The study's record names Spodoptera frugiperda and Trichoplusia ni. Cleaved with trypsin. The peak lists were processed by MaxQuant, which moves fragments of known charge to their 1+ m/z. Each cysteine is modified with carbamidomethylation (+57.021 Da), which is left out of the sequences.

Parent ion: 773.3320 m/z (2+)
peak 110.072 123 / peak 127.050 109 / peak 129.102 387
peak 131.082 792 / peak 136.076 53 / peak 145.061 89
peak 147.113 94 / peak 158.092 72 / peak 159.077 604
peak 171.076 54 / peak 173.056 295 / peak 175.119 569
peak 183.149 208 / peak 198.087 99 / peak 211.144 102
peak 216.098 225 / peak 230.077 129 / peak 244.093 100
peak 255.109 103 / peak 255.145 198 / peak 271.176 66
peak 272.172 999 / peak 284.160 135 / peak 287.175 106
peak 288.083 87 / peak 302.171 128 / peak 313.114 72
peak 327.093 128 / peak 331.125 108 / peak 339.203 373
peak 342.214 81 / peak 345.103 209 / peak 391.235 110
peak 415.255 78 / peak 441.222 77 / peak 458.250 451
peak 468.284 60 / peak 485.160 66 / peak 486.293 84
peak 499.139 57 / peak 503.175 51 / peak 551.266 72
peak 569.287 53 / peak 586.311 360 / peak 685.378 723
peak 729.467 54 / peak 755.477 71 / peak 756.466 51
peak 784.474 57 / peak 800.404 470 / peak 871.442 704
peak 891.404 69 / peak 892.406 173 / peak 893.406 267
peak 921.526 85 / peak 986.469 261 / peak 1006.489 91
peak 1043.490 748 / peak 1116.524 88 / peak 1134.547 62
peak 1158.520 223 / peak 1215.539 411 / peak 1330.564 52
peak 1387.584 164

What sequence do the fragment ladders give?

Neutral precursor mass: 1544.649 Da, from m/z 773.3320 at charge 2+.

y series, C-terminal residue first, counted from water plus a proton (19.018):
y1 175.119: +156.101 = R
y2 272.172: +97.053 = P
y3 458.250: +186.078 = W
y4 586.311: +128.061 = Q
y5 685.378: +99.067 = V
y6 800.404: +115.026 = D
y7 871.442: +71.038 = A
y8 986.469: +115.027 = D
y9 1043.490: +57.021 = G
y10 1158.520: +115.030 = D
y11 1215.539: +57.019 = G
y12 1330.564: +115.025 = D
y13 1387.584: +57.020 = G
From the last y ion to the intact peptide (MH+): 158.07 = possibly A + S, or G + T (order not shown)

We read the b series from the N-terminus, starting from a proton (1.007):
b2 159.077: +158.070 = possibly A + S, or G + T (order not shown)
b3 216.098: +57.021 = G
b4 331.125: +115.027 = D
b6 503.175: +172.050 = possibly D + G (order not shown)

Partial sequence: [gap 158.070]GDGDGDADVQWPR.

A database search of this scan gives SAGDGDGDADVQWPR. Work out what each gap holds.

158.070: SA, 158.069 by calculation
The peptide's calculated mass is 1544.649 Da.

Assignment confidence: secure
Interpreted peaks: 175.119 = y1, 272.172 = y2, 458.250 = y3, 586.311 = y4, 685.378 = y5, 800.404 = y6, 871.442 = y7, 986.469 = y8, 1043.490 = y9, 1158.520 = y10, 1215.539 = y11, 1330.564 = y12, 1387.584 = y13, 159.077 = b2, 216.098 = b3, 331.125 = b4, 503.175 = b6, 158.092 = y1-NH3, 255.145 = y2-NH3, 441.222 = y3-NH3, 569.287 = y4-NH3, 198.087 = b3-H2O, 313.114 = b4-H2O, 485.160 = b6-H2O, 131.082 = a2, 145.061 = int(GD-CO), 173.056 = int(GD), 230.077 = int(GDG), 244.093 = int(AGD), 288.083 = int(DGD), 345.103 = int(GDGD)